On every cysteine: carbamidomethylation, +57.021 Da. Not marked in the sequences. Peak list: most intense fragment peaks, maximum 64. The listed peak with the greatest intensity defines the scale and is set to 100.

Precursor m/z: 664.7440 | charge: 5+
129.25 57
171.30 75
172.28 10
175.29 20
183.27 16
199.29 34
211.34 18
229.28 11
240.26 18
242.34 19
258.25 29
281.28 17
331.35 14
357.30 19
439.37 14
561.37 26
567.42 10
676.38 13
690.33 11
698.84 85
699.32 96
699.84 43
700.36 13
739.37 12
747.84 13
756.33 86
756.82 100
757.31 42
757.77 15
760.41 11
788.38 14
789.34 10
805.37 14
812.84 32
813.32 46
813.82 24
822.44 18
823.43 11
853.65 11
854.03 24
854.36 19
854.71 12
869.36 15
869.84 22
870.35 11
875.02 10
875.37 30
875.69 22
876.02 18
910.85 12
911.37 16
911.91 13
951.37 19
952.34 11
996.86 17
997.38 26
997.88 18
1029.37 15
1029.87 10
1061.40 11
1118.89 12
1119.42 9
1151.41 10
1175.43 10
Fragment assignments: 175.29 = y1; 331.35 = y2; 561.37 = y4; 281.28 = y4(2+); 676.38 = y5; 699.32 = y12(2+); 756.82 = y13(2+); 813.32 = y14(2+); 869.84 = y15(2+); 1029.37 = y18(2+); 875.37 = y23(3+); 199.29 = b2; 788.38 = y6-17; 439.37 = b4-17; 171.30 = a2; 805.37 = y6 or y21(3+)
Interpretation: VVEQLKPLLDKGDM[+15.9949]IIDGGNSLYEDTERR 0.90
Mods: oxidation on M14 | Chemical formula: C142H235N39O50S | Calculated monoisotopic mass: 3318.6766 Da | Mass error: +2.1 ppm | Backbone bonds with an ion: 11 of 28 | Neutral mass: 3318.684 Da

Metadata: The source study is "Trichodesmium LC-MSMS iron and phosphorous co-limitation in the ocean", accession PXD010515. organism=Trichodesmium erythraeum IMS101. Sample conditions: strain: IMS101. The proteins had been digested by trypsin. These spectra were measured on Orbitrap Fusion. Fragment m/z values are accurate only to about 0.5.